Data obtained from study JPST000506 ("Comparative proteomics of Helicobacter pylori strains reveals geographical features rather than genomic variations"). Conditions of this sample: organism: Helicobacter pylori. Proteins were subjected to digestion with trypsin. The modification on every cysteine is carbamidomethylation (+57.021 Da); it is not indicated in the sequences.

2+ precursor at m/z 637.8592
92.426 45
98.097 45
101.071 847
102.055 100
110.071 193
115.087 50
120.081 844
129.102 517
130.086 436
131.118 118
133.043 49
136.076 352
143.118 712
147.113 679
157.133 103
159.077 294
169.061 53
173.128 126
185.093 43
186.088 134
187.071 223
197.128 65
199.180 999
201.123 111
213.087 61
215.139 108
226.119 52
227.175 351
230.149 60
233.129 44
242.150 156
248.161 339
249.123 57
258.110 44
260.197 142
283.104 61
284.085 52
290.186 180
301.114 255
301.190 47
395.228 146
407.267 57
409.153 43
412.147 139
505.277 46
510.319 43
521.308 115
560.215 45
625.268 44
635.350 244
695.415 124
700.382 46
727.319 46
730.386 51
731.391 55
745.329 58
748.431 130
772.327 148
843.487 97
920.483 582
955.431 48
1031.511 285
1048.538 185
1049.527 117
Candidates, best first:
* LLQGDLNNFIK (prob. 99%)
Modified residues: none; Calculated monoisotopic mass: 1273.7030 Da; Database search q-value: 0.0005
Peak identities: 101.071 = Q immonium | 120.081 = F immonium | 129.102 = y1-H2O | 130.086 = y1-NH3 | 147.113 = y1 | 186.088 = int QG | 199.180 = a2 | 227.175 = b2 | 242.150 = int LQ | 260.197 = y2 | 301.114 = int QGD | 395.228 = b4-NH3 | 407.267 = y3 | 521.308 = y4 | 635.350 = y5 | 748.431 = y6 | 920.483 = y8 | 1031.511 = y9-NH3 | 1048.538 = y9 | 1049.527 = y9 isotope